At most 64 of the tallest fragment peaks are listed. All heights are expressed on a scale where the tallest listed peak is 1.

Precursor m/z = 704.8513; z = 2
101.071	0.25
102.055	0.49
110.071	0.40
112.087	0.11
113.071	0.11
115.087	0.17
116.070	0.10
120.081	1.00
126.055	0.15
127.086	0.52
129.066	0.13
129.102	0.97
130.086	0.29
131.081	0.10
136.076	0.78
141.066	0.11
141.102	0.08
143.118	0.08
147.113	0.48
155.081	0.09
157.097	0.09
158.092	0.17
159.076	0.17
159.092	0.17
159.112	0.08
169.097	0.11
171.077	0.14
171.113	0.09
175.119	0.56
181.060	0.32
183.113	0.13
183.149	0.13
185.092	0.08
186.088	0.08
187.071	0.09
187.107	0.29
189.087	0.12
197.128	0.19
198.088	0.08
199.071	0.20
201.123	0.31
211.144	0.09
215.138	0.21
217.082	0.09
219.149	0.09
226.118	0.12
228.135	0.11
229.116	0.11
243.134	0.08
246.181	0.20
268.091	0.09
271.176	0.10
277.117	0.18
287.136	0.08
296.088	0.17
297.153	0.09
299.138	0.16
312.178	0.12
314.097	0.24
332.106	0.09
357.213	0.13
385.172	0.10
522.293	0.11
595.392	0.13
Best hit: ESDVGTGAGLFEVK (prob. 90%)
Mods: none | Bonds covered: 5 of 13 | Neutral mass: 1407.688 Da
Interpreted peaks:
101.071	0.25 ?
102.055	0.49 a1
110.071	0.40 ?
112.087	0.11 ?
113.071	0.11 ?
115.087	0.17 ?
116.070	0.10 ?
120.081	1.00 immonium F
126.055	0.15 ?
127.086	0.52 ?
129.066	0.13 ?
129.102	0.97 y1-H2O
130.086	0.29 y1-NH3
131.081	0.10 ?
136.076	0.78 ?
141.066	0.11 ?
141.102	0.08 ?
143.118	0.08 ?
147.113	0.48 y1
155.081	0.09 ?
157.097	0.09 ?
158.092	0.17 ?
159.076	0.17 ?
159.092	0.17 ?
159.112	0.08 ?
169.097	0.11 ?
171.077	0.14 ?
171.113	0.09 ?
175.119	0.56 ?
181.060	0.32 ?
183.113	0.13 ?
183.149	0.13 ?
185.092	0.08 ?
186.088	0.08 GAG internal
187.071	0.09 ?
187.107	0.29 ?
189.087	0.12 a2
197.128	0.19 ?
198.088	0.08 ?
199.071	0.20 b2-H2O
201.123	0.31 ?
211.144	0.09 ?
215.138	0.21 ?
217.082	0.09 b2
219.149	0.09 ?
226.118	0.12 ?
228.135	0.11 ?
229.116	0.11 ?
243.134	0.08 ?
246.181	0.20 y2
268.091	0.09 ?
271.176	0.10 ?
277.117	0.18 ?
287.136	0.08 GTGA internal
296.088	0.17 ?
297.153	0.09 ?
299.138	0.16 ?
312.178	0.12 ?
314.097	0.24 b3-H2O
332.106	0.09 b3
357.213	0.13 y3-H2O
385.172	0.10 ?
522.293	0.11 y4
595.392	0.13 ?

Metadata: The sample was digested using trypsin. Dissociation method: HCD.